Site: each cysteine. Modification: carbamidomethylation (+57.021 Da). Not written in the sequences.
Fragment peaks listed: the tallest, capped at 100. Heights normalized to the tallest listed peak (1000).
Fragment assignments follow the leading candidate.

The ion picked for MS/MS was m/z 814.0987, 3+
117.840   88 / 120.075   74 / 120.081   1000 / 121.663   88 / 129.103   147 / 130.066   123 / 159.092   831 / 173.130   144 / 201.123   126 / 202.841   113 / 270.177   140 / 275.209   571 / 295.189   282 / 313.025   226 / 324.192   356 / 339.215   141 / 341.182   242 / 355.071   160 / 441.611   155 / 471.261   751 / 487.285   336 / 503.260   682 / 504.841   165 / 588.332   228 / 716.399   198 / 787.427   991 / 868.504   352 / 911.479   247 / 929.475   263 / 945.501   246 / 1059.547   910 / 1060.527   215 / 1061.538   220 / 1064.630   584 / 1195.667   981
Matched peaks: 120.081 imm. F, 129.103 y1-H2O, 159.092 imm. W, 275.209 y2, 324.192 b3, 341.182 internal PDK, 471.261 b4, 487.285 y4, 588.332 y5, 716.399 y6, 787.427 y7, 868.504 b7, 945.501 y9, 1059.547 y10, 1064.630 b9, 1195.667 b10
Best candidate: [-17.0265]-QIVFLQRPVMWNSAAQTPDKK, probability 99%
PTMs: cyclisation to pyroglutamate on the N-terminus
Elemental formula: C111H174N30O30S
Precursor mass error: +0.4 ppm
Share of listed intensity explained: 70%
Source protein: Raftlin-2 (RFTN2, Q52LD8)
Organism: Homo sapiens
Neutral mass: 2439.274 Da
Residues the ladder does not order: Q1-V3, L5-R7, P8-V9, S13-A14, P18-D19

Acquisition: Biological source: Homo sapiens. Proteins were digested with trypsin. The method of fragmentation was HCD.